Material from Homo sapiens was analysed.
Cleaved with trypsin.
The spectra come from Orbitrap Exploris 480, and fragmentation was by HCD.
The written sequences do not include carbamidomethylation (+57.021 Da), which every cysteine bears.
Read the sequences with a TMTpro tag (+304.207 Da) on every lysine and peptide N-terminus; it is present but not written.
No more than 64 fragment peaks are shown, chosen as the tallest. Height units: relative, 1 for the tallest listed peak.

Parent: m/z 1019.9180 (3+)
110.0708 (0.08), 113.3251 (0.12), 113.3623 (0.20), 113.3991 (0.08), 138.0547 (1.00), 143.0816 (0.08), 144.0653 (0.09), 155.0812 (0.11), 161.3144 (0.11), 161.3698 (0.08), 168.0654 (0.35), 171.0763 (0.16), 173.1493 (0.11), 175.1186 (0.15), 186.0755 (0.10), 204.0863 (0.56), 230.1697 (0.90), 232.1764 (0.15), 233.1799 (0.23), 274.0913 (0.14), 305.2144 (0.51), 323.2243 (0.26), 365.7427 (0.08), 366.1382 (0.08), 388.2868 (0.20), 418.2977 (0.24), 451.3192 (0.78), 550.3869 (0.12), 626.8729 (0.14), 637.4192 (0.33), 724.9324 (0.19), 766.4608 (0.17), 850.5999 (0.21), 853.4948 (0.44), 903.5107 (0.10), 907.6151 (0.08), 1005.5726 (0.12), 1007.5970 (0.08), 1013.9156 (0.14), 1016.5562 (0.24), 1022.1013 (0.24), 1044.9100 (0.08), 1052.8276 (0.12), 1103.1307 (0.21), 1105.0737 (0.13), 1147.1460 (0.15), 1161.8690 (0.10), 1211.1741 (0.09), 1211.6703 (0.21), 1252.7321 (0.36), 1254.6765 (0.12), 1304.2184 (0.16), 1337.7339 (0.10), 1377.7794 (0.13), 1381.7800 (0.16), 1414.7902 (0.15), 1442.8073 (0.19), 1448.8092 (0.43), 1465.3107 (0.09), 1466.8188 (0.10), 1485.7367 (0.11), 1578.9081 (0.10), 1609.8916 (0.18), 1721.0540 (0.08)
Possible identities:
#1 LKGTEDEVEKYSESVK | firm
Modified residues: only the fixed ones; Elemental formula: C111[13C]28H229N23[15N]8O43; Calculated mass: 3056.7388 Da; Backbone bonds with an ion: 12 of 15; Protein match: Tropomyosin beta chain (TPM2, P07951); Taxon: Homo sapiens
Fragment matches: 451.3192 [y1], 550.3869 [y2], 637.4192 [y3], 766.4608 [y4], 853.4948 [y5], 1016.5562 [y6], 724.9324 [y7²⁺], 903.5107 [y10²⁺], 418.2977 [b1], 850.5999 [b2], 907.6151 [b3], 1252.7321 [b6], 626.8729 [b6²⁺], 1381.7800 [b7], 1609.8916 [b9], 1103.1307 [b11²⁺], 1211.1741 [b13²⁺], 1254.6765 [b14²⁺], 1304.2184 [b15²⁺], 1013.9156 [prec-H2O³⁺], 305.2144 [whole tag], 1211.6703 [b13²⁺ isotope]